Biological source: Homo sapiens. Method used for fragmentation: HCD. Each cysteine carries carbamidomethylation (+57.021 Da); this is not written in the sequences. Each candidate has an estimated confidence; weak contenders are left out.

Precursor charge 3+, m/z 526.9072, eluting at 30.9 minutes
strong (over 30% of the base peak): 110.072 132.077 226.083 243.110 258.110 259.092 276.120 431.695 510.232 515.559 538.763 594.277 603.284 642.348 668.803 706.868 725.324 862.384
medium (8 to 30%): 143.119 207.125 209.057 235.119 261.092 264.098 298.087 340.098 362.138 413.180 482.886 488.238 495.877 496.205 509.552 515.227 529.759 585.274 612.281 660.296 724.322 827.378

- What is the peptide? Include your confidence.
    NQMETLHSQPHQE, probability 0.99

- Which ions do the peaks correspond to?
  110.072 (H immonium), 207.125 (internal PH-CO), 226.083 (b2-NH3), 235.119 (internal PH), 243.110 (b2), 258.110 (y2-H2O), 259.092 (y2-NH3), 261.092 (internal ME), 276.120 (y2), 362.138 (internal MET), 413.180 (y3), 431.695 (y7^2+), 488.238 (y8^2+), 510.232 (y4), 529.759 (y9-H2O^2+), 538.763 (y9^2+), 594.277 (y10-H2O^2+), 603.284 (y10^2+), 660.296 (y11-NH3^2+), 668.803 (y11^2+), 724.322 (y12-NH3^2+), 725.324 (y6), 862.384 (y7)